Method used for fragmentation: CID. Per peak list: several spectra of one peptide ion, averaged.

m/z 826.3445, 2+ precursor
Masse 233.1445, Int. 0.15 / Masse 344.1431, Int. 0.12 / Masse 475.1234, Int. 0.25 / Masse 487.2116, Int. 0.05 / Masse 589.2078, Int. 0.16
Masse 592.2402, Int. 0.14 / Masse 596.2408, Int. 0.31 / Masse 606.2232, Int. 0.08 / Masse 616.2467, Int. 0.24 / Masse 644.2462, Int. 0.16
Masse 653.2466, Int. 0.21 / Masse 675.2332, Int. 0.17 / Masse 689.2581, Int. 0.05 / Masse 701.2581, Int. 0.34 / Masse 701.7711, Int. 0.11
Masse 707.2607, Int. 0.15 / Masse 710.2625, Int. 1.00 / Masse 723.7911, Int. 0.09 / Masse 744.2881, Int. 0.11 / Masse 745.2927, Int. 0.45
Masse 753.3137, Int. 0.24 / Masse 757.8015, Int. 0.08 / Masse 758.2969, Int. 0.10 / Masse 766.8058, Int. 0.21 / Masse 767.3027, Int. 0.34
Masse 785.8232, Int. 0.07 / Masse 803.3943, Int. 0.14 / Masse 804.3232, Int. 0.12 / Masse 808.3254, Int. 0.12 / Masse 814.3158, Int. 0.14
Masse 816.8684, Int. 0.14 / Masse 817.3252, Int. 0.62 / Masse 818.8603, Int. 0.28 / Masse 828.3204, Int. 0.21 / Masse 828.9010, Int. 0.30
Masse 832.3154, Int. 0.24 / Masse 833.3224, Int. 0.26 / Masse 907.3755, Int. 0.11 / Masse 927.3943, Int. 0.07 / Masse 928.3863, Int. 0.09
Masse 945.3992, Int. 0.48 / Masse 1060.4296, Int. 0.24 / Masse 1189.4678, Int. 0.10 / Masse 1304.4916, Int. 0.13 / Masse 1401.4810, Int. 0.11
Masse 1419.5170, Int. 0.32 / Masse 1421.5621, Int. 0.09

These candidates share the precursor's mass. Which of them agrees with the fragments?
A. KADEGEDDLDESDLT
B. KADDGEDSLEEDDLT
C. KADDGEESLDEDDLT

Answer C: KADDGEESLDEDDLT. Per candidate, the matched b and y ions number 8 for A, 10 for B and 15 for C.

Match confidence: confident
Assigned peaks: y(2) (233.1445) | int DDL (344.1431) | int DEDD (475.1234) | b(5) (487.2116) | y(5) (592.2402) | b(6) (616.2467) | b(12)-NH3²⁺ (644.2462) | y(6)-H2O (689.2581) | b(13)-H2O²⁺ (701.2581) | b(13)-H2O²⁺ isotope (701.7711) | y(6) (707.2607) | b(13)²⁺ (710.2625) | b(7) (745.2927) | b(14)-H2O²⁺ (757.8015) | b(14)-NH3²⁺ (758.2969) | b(14)²⁺ (766.8058) | b(14)²⁺ isotope (767.3027) | a(8) (804.3232) | b(8)-H2O (814.3158) | p-H2O²⁺ (817.3252) | b(8) (832.3154) | y(8) (907.3755) | b(9)-H2O (927.3943) | b(9)-NH3 (928.3863) | b(9) (945.3992) | b(10) (1060.4296) | b(11) (1189.4678) | b(12) (1304.4916) | b(13) (1419.5170)